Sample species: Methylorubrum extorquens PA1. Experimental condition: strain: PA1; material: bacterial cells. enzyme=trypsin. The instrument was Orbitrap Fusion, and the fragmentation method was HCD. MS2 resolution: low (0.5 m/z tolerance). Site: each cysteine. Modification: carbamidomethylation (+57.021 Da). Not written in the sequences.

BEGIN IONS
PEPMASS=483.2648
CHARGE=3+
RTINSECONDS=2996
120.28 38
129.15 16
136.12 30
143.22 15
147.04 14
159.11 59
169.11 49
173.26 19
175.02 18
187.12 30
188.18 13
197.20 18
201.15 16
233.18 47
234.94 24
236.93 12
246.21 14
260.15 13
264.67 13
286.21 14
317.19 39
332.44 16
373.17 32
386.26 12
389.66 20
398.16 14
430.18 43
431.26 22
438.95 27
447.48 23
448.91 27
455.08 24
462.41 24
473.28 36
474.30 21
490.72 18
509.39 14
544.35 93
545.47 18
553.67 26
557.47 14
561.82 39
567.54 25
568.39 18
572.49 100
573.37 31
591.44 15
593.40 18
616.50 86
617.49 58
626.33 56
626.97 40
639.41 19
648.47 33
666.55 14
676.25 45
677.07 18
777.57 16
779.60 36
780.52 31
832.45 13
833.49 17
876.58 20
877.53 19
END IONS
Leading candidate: RTGASVPYWLAAR
Chance of being right: 99%
Alternative assignments: nothing close
Mods: none; Formula: C66H102N20O17; Precursor error: -0.4 ppm; Intensity explained: 34%; Protein match: Methylenetetrahydrofolate reductase (Mchl_1881, B7KV73); Residues: 227-239; Taxon: Methylorubrum extorquens
Explained peaks: 129.15 = a(1) | 136.12 = Y immonium | 159.11 = W immonium | 175.02 = y(1) | 246.21 = y(2) | 317.19 = y(3) | 386.26 = b(4) | 430.18 = y(4) | 438.95 = y(7)^2+ | 473.28 = b(5) | 567.54 = y(10)^2+ | 572.49 = b(6) | 573.37 = b(6) isotope | 616.50 = y(5) | 779.60 = y(6) | 832.45 = b(8) | 876.58 = y(7)